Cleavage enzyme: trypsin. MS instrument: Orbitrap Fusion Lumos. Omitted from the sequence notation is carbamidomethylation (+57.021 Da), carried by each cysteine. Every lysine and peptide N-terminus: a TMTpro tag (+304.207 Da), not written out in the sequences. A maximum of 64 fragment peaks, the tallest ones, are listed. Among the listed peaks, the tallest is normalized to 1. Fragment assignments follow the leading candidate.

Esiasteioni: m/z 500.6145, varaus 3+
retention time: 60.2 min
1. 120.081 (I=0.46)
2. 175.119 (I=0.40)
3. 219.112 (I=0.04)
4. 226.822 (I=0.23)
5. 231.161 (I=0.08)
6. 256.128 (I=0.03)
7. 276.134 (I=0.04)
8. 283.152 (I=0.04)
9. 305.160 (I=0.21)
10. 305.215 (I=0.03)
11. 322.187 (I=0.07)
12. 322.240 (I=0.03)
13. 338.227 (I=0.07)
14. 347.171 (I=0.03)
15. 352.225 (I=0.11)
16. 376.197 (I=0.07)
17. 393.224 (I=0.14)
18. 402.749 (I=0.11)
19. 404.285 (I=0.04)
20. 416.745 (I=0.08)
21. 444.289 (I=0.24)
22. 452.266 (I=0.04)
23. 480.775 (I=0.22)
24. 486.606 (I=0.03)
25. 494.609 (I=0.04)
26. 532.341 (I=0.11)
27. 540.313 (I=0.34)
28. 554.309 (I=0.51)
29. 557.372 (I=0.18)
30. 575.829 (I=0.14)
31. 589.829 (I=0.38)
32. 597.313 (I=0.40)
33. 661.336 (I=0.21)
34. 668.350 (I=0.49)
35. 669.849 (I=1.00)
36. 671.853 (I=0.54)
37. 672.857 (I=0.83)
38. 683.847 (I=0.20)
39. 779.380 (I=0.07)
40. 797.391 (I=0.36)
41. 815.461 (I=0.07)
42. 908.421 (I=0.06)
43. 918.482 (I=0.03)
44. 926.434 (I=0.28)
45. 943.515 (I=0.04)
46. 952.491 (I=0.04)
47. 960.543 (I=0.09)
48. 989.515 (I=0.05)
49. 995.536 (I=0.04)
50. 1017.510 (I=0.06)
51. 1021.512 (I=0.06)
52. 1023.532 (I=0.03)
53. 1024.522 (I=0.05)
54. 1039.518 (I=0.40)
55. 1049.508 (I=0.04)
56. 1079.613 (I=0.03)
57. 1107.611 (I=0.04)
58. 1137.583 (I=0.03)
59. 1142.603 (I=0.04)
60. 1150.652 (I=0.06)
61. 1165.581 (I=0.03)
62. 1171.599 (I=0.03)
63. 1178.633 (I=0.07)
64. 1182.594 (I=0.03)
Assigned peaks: 175.119 y1 +R | 322.187 y2 +F | 393.224 y3 +A | 597.313 y5 +GF | 668.350 y6 +A | 797.391 y7 +E | 926.434 y8 +E | 1039.518 y9 +L | 231.161 b1^2 +R | 352.225 b3^2 +LE | 416.745 b4^2 +E | 452.266 b5^2 +A | 960.543 b6 +G | 480.775 b6^2 | 1107.611 b7 +F | 554.309 b7^2 | 589.829 b8^2 +A | 305.160 y2-17 | 376.197 y3-17 | 779.380 y7-18 | 908.421 y8-18 | 1021.512 y9-18 | 557.372 b2-17 | 815.461 b4-17 | 943.515 b6-17 | 1079.613 a7 | 494.609 precursor-18^3 | 219.112 int. FA | 276.134 int. AGF | 347.171 int. AGFA | 120.081 immonium F | 305.215 cleaved tag
Candidates:
  RLEEAGFAFR: firm
Modifications: only the fixed ones
Elemental formula: C62[13C]7H107N17[15N]2O18
Theoretical neutral mass: 1498.8217 Da
Matched intensity: 53%
Cleavages seen: 9 of 9
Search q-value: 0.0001
Observed mass: 1498.822 Da
Order taken from the database: none